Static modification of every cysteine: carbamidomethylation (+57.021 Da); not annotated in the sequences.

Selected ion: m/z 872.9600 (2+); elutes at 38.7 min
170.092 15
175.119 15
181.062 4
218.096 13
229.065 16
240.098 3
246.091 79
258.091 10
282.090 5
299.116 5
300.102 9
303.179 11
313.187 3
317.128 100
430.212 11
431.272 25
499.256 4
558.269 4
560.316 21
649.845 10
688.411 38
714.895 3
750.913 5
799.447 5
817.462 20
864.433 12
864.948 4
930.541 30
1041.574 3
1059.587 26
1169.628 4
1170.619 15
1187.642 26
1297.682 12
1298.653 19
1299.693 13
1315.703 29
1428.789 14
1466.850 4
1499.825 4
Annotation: 175.119: y1, 303.179: y2, 431.272: y3, 560.316: y4, 688.411: y5, 817.462: y6, 930.541: y7, 1059.587: y8, 1187.642: y9, 1315.703: y10, 1428.789: y11, 714.895: y11++, 1499.825: y12, 246.091: b2, 317.128: b3, 430.212: b4, 558.269: b5, 799.447: y6-H2O, 1041.574: y8-H2O, 1169.628: y9-H2O, 1170.619: y9-NH3, 1297.682: y10-H2O, 649.845: y10-NH3++, 229.065: b2-NH3, 299.116: b3-H2O, 300.102: b3-NH3, 218.096: a2, 864.433: p-NH3++, 313.187: int(AIQ)
Assignment: NMAIQQELEKEKQR
Conf.: highly likely, 90%
Chemical formula: C72H125N23O25S
Theoretical neutral mass: 1743.8938 Da
Explained intensity: 87%
From protein: STAM-binding protein (STAMBP, O95630)
Position in protein: 135-148
Precursor neutral mass: 1743.905 Da
Order not shown by the fragments: N1-M2

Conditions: This one is from Homo sapiens. Enzymatic digestion was performed using trypsin. The data were collected using HCD fragmentation.